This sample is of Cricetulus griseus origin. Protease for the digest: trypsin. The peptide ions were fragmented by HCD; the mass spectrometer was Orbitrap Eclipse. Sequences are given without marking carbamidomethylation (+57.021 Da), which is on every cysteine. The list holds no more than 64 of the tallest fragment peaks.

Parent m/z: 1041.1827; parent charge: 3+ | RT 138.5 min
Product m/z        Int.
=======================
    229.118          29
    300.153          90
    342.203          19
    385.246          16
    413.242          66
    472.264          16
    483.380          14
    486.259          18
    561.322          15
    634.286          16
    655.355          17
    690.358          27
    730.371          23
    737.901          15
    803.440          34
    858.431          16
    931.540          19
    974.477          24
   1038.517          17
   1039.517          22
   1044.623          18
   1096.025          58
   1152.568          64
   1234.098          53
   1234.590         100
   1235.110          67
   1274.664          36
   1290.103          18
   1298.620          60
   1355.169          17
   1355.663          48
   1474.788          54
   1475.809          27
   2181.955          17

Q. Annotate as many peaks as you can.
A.
- y4, 561.322
- y5 +E, 690.358
- y6 +L, 803.440
- y7 +K, 931.540
- y8 +L, 1044.623
- y10 +DD, 1274.664
- y12 +SI, 1474.788
- y12++, 737.901
- y17++, 1038.517
- y18++ +D, 1096.025
- y19++ +I, 1152.568
- y20++ +Y, 1234.098
- y21++ +E, 1298.620
- y22++ +L, 1355.169
- b3 +ALD, 300.153
- b4 +L, 413.242
- b6 +LE, 655.355
- y21-NH3++, 1290.103
- a4, 385.246
- internal LD, 229.118
- internal LDL, 342.203
- y20++ 13C, 1234.590
- y22++ 13C, 1355.663

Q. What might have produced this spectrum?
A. ALDLLEYIDEEEDVSIDDLKLEILCR
Confidence in the match: near certain

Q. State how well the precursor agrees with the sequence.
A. Error in ppm: -5.2 (calculated m/z 1041.1881).

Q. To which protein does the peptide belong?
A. Nuclear pore complex protein Nup133 (Nup133, A0A9J7JJ41), residues 1050 to 1075; number of other genes with the same peptide: 1.

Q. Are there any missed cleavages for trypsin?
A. 1 in total, after K20.